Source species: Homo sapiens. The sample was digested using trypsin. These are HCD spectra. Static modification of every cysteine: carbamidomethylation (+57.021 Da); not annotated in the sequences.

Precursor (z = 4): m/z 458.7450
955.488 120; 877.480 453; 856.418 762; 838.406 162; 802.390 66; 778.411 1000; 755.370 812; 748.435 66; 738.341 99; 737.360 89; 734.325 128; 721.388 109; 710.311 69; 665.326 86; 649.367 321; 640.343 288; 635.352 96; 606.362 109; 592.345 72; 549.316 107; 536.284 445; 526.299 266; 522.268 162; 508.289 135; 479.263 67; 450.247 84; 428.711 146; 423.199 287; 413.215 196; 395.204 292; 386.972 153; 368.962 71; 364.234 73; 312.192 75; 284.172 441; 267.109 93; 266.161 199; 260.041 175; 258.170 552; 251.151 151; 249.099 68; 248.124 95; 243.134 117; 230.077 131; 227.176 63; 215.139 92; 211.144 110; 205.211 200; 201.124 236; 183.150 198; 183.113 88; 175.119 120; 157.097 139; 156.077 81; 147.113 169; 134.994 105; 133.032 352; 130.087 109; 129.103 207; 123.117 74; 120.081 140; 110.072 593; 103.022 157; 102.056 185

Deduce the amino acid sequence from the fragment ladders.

Precursor (4+) at m/z 458.7450: neutral mass 1830.951 Da.

y ladder (C-terminus first), start = water + proton (19.018):
y1 147.113: +128.095 = K
y2 284.172: +137.059 = H
y3 413.215: +129.043 = E
y4 526.299: +113.084 = L/I
y5 640.343: +114.044 = N
y6 755.370: +115.027 = perhaps D
y7 856.418: +101.048 = T
y8 955.488: +99.070 = V
Step from the last y ion to MH+: 876.47 = unidentified residues

b ions: N-terminus first, starting mass one proton (1.007):
b ion 157.097: +156.090 = a gap (could be R, or G + V, in either order)
b ion 522.268: +365.171 = unidentified residues
b ion 635.352: +113.084 = L/I
b ion 748.435: +113.083 = L/I
b ion 877.480: +129.045 = E

Combined: <gap 156.090><gap 365.171>LLEVT<gap 115.027>NLEHK. These steps give only the mass of each gap. Read L as L or I.

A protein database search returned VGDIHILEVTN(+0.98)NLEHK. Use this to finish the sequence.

156.090: VG, 156.090 by calculation
365.171: DIH, 365.170 by calculation
115.027: N(+0.98), 115.027 by calculation
Calculated mass 1830.948 Da; observed 1830.951 Da.

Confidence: probable, 95%
Explained peaks: 102.056 imm E, 110.072 imm H, 129.103 a2, 130.087 y1-NH3, 147.113 y1, 157.097 b2, 183.113 internal VT-H2O, 201.124 internal VT, 215.139 internal LE-CO, 227.176 internal IL, 230.077 internal N(+0.98)N, 243.134 internal LE, 249.099 internal EH-H2O, 251.151 internal IH, 266.161 y2-H2O, 267.109 internal EH, 284.172 y2, 364.234 internal IHI, 395.204 y3-H2O, 413.215 y3, 423.199 internal GDIH, 428.711 y7²⁺, 479.263 internal DIHI, 508.289 y4-H2O, 522.268 b5, 526.299 y4, 635.352 b6, 640.343 y5, 737.360 y6-H2O, 738.341 y6-NH3, 748.435 b7, 755.370 y6, 838.406 y7-H2O, 856.418 y7, 877.480 b8, 955.488 y8